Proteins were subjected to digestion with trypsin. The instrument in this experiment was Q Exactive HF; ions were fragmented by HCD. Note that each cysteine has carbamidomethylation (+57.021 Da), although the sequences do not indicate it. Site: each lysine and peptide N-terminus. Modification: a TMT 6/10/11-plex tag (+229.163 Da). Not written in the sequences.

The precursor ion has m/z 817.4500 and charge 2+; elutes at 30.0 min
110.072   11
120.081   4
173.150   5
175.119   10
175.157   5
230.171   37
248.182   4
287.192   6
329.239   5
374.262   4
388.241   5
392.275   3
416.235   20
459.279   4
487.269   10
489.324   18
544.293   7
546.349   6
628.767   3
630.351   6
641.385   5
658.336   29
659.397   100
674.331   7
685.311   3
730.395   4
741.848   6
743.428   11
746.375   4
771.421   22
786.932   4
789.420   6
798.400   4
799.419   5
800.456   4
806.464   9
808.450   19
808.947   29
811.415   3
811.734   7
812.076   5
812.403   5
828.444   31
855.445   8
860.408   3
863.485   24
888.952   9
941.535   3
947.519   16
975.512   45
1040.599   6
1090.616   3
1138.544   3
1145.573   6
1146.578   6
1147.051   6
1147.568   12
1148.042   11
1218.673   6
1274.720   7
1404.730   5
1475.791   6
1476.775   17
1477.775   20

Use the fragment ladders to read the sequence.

The uncharged mass of the precursor at m/z 817.4500 (2+) is 1632.885 Da.

The y series is read from the C-terminus and starts from water plus a proton (19.018):
y(n) 489.324: +470.306 = a gap of unknown composition
y(n) 546.349: +57.025 = G
y(n) 659.397: +113.048 = P(+15.99)
y(n) 806.464: +147.067 = F
y(n) 863.485: +57.021 = G
y(n) 1090.616: +227.131 = perhaps A + R, or L/I + N, or Q + V (order unknown)
y(n) 1218.673: +128.057 = perhaps Q, or A + G (order unknown)
What is left from the last y ion to MH+: 415.22 = perhaps A + D, or E + G, after taking off the terminal +229.16 (order unknown)

b ladder, starting at 1.007 for a proton, read from the N-terminus:
b1 287.192: +286.185 = G with the terminal +229.16
b2 416.235: +129.043 = E
b3 487.269: +71.034 = A
b4 544.293: +57.024 = G
b5 658.336: +114.043 = N
b6 771.421: +113.085 = L/I
b7 828.444: +57.023 = G
b8 975.512: +147.068 = F
b(n) 1145.573: +170.061 = a gap of unknown composition
Final b -> MH+ less water: 470.31 = a gap of unknown composition

So far the sequence reads GEAGNLGFP(+15.99)G<gap 470.306>, with masses in place of the unread parts. I and L are not distinguished.

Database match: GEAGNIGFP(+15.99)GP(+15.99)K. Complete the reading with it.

P(+15.99)K(+229.16) accounts for the 470.306 gap (calc. 470.306).
Peptide mass: 1632.888 Da (calculated).

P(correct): 90%
Ion assignments: [(120.081, "imm F"), (230.171, "intact tag"), (287.192, "b1"), (388.241, "a2"), (416.235, "b2"), (459.279, "a3"), (487.269, "b3"), (489.324, "y2"), (544.293, "b4"), (546.349, "y3"), (641.385, "y4-H2O"), (658.336, "b5"), (659.397, "y4"), (743.428, "a6"), (771.421, "b6"), (806.464, "y5"), (808.450, "prec-H2O++"), (808.947, "prec-NH3++"), (811.415, "b7-NH3"), (828.444, "b7"), (863.485, "y6"), (947.519, "a8"), (975.512, "b8"), (1090.616, "y8"), (1145.573, "b10"), (1146.578, "b10 isotope"), (1218.673, "y10")]